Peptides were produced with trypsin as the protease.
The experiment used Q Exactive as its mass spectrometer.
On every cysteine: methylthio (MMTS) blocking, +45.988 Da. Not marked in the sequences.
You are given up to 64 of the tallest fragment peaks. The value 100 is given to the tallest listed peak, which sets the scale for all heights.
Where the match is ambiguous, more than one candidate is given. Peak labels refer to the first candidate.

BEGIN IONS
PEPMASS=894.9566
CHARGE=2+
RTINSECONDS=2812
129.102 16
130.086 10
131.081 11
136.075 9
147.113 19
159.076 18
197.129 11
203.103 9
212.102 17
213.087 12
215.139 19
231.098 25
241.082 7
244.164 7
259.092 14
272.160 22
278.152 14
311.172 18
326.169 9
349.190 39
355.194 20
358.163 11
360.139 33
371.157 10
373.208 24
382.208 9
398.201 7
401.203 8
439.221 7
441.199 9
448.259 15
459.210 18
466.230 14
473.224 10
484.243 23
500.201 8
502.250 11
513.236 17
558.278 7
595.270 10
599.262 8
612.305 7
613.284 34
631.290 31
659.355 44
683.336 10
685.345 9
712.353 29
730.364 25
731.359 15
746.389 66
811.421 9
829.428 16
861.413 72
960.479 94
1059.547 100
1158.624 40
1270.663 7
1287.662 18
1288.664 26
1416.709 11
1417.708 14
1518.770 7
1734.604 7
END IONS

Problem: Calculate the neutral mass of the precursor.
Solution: 1787.899 Da, where the mass equals 2 times (m/z − 1.00728).

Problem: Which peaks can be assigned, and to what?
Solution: 147.113 y1, 278.152 y2, 349.190 y3, 448.259 y4, 659.355 y6, 746.389 y7, 861.413 y8, 960.479 y9, 1059.547 y10, 1158.624 y11, 1287.662 y12, 1416.709 y13, 159.076 b2, 272.160 b3, 373.208 b4, 502.250 b5, 631.290 b6, 730.364 b7, 829.428 b8, 129.102 y1-H2O, 130.086 y1-NH3, 355.194 b4-H2O, 484.243 b5-H2O, 613.284 b6-H2O, 712.353 b7-H2O, 811.421 b8-H2O, 131.081 a2, 244.164 a3, 197.129 internal LT-H2O, 203.103 internal TE-CO, 212.102 internal PN, 213.087 internal TE-H2O, 215.139 internal LT, 231.098 internal TE, 241.082 internal EE-H2O, 259.092 internal EE, 311.172 internal PNV, 358.163 internal EEV, 360.139 internal TEE, 382.208 internal PNVA, 398.201 internal SPNV, 401.203 internal VVDS, 459.210 internal TEEV, 473.224 internal LTEE, 1288.664 y12 iso1, 1417.708 y13 iso1

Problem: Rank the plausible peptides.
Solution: SALTEEVVVDSPNVAMK
Conf.: near certain, 99%
Could also be: nothing close

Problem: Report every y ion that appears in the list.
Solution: y1, y2, y3, y4, y6, y7, y8, y9, y10, y11, y12 and y13.

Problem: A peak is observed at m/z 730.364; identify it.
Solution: The ion b7 accounts for m/z 730.364: the first 7 residues (SALTEEV), charge 1+.

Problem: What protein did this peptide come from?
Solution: Uncharacterized protein LOC103523349 (LOC103523349, A0A1S3DS45), residues 102 to 118.